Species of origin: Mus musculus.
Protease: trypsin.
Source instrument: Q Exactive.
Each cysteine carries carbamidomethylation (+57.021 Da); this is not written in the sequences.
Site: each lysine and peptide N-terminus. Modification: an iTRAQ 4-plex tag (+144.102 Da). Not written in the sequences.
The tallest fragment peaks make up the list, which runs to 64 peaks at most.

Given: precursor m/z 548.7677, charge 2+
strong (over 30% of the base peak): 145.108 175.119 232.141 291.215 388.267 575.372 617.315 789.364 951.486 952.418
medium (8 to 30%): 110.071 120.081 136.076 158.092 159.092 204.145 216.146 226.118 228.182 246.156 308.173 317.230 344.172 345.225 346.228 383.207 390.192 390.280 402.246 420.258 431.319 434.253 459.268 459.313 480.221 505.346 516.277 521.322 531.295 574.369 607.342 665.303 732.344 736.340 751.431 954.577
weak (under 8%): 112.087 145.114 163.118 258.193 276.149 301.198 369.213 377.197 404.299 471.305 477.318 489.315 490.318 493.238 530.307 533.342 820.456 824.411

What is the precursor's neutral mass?
It is 1095.521 Da, since (m/z − 1.00728) × 2 gives that value.

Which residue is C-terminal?
Residue: arginine (R).

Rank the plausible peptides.
1. YGN[Deamidated]ANAWR (confident, 99%)

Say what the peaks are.
617.315 -> y5, 145.108 -> tag ion, 175.119 -> y1, 789.364 -> y7, 480.221 -> b3, 159.092 -> imm(W), 732.344 -> y6, 665.303 -> b5, 736.340 -> b6, 136.076 -> imm(Y), 158.092 -> y1-NH3, 344.172 -> y2-NH3, 308.173 -> b1, 112.087 -> imm(R-NH3)

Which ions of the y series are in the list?
y1, y5, y6 and y7.

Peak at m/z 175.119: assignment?
What appears at m/z 175.119 is y1, namely the last residue (R), charge 1+.